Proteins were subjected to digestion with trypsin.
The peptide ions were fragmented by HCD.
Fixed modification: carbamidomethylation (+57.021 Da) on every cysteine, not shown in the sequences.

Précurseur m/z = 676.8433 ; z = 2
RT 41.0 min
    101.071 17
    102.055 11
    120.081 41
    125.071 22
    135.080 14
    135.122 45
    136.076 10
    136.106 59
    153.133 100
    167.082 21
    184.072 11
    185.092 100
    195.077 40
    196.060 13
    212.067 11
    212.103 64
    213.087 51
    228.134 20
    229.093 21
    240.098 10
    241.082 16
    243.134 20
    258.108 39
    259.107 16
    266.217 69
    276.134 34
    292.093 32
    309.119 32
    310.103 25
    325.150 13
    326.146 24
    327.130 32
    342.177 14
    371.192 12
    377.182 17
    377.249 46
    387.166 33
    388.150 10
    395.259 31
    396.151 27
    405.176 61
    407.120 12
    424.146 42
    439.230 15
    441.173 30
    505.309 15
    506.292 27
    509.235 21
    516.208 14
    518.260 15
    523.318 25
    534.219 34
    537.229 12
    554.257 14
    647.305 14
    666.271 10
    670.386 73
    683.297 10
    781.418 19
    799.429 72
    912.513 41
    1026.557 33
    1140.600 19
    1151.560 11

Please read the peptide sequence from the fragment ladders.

The precursor has m/z 676.8433 and charge 2+, which gives a neutral mass of 1351.672 Da.

Here is the y series, read from the C-terminus and starting from water plus a proton (19.018):
y1 153.133: +134.115 = K(+6.02)
y2 266.217: +113.084 = L/I
y3 395.259: +129.042 = E
y4 523.318: +128.059 = Q
y5 670.386: +147.068 = F
y6 799.429: +129.043 = E
y7 912.513: +113.084 = L/I
y8 1026.557: +114.044 = N
y9 1140.600: +114.043 = N
Delta (MH+ - last y): 212.08 = a gap that fits D + P (order open)

Start at 1.007 (a proton) and follow the b series from the N-terminus:
b2 213.087: +212.080 = a gap that fits D + P (order open)
b3 327.130: +114.043 = N
b4 441.173: +114.043 = N
b5 554.257: +113.084 = L/I
b6 683.297: +129.040 = E

Combined: [212.080]NNLEFQELK(+6.02). These steps give only the mass of each gap. Mass does not tell L from I, so L stands for either.

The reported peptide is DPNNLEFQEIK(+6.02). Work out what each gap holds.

Gap 212.080 -> DP (212.080)
Total: 1351.672 Da calculated, 1351.672 Da from the precursor.

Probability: 99%
Matched peaks: 153.133: y(1) | 185.092: a(2) | 670.386: y(5) | 799.429: y(6) | 266.217: y(2) | 212.103: internal PN | 405.176: internal EFQ | 136.106: y(1)-NH3 | 213.087: b(2) | 377.249: y(3)-H2O | 135.122: y(1)-H2O | 424.146: b(4)-NH3 | 120.081: imm. F | 912.513: y(7) | 195.077: b(2)-H2O | 258.108: internal QE | 276.134: internal FQ | 534.219: internal EFQE | 387.166: internal EFQ-H2O | 1026.557: y(8) | 309.119: b(3)-H2O | 327.130: b(3) | 395.259: y(3) | 441.173: b(4) | 506.292: y(4)-NH3 | 310.103: b(3)-NH3 | 523.318: y(4) | 326.146: internal PNN | 229.093: internal NN | 243.134: internal LE | 228.134: internal NL | 781.418: y(6)-H2O | 1140.600: y(9) | 101.071: imm. Q | 518.260: internal LEFQ | 505.309: y(4)-H2O | 439.230: internal PNNL | 554.257: b(5) | 342.177: internal NNL | 371.192: internal QEI | 537.229: b(5)-NH3 | 102.055: imm. E | 683.297: b(6) | 666.271: b(6)-NH3 | 240.098: internal QE-H2O